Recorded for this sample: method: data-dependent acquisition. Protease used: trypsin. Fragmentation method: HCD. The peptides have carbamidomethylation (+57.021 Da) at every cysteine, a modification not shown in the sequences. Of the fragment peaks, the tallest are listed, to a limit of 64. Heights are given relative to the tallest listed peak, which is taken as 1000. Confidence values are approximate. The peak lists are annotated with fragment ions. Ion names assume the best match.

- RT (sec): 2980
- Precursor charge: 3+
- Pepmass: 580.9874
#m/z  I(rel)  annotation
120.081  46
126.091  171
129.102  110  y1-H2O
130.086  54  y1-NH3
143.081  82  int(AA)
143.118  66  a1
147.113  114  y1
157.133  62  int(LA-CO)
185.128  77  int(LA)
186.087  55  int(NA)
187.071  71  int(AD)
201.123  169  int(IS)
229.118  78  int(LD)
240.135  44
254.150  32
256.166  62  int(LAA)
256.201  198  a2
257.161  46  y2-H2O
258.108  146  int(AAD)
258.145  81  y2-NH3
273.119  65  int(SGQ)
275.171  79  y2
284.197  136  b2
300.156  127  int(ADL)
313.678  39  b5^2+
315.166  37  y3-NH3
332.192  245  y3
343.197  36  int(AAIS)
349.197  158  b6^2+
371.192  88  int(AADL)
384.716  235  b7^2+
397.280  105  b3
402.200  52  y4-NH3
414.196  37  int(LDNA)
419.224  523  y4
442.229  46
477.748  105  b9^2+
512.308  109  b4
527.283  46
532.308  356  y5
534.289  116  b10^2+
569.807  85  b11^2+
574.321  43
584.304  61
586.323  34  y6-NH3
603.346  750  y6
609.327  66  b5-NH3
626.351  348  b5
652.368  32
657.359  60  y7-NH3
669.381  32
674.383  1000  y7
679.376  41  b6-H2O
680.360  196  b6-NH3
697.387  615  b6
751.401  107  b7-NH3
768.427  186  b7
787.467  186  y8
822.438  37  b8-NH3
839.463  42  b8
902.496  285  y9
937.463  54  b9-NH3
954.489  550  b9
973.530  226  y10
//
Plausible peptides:
  (+42.01)-KLLDNAAADLAAISGQK [85%]
  K(+42.01)LLDNAAADLAAISGQK [15%]
The fragments leave the site open.
Modified residues: acetylation on the N-terminus | Precursor mass error: -0.8 ppm | Bonds covered: 15 of 16 | Measured neutral mass: 1739.940 Da | Order taken from the database: K1-L2